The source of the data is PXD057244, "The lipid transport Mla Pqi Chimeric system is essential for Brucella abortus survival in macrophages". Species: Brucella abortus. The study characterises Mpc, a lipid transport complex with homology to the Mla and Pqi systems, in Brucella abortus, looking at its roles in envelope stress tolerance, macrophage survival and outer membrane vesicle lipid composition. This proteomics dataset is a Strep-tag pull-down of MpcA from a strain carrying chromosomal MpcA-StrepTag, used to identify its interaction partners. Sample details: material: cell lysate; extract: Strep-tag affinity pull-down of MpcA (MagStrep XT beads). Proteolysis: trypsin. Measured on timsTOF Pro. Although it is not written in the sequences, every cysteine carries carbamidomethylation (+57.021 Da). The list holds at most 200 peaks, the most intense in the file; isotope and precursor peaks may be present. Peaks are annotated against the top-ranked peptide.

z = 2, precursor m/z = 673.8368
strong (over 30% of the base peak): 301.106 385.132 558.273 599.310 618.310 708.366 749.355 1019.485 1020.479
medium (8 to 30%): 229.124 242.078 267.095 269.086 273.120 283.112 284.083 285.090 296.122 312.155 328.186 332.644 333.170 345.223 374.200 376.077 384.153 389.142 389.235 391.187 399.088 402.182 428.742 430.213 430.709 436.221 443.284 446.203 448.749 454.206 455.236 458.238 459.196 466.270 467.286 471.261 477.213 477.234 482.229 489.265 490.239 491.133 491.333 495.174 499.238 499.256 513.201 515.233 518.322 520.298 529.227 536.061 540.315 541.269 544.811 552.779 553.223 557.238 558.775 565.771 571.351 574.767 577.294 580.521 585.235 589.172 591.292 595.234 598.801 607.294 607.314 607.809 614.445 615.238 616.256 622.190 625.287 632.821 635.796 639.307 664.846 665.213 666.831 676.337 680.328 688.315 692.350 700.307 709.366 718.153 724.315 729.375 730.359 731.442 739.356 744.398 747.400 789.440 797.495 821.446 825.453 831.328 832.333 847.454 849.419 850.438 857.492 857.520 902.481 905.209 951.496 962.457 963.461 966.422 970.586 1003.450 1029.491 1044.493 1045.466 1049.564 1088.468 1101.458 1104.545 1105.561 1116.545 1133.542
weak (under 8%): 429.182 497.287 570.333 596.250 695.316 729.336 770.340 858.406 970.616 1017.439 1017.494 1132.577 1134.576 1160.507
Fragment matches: 489.27: y5, 618.31: y6, 749.36: y7, 962.46: y9, 1019.49: y10, 1132.58: y11, 328.19: b3, 499.26: b5, 729.38: b7, 858.41: b8, 471.26: y5-18, 558.27: y11-17(2+), 607.31: y12-18(2+), 482.23: b5-17, 558.78: y11-17(2+) 13C, 963.46: y9 13C
Interpretation: DVLGNVMEGVADK (prob. 0.90)
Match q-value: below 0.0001; Protein: Energy-dependent translational throttle protein EttA (ettA, Q57C54); Position in protein: 85-97; Residues whose order the peaks leave open: D1-V2, G9-K13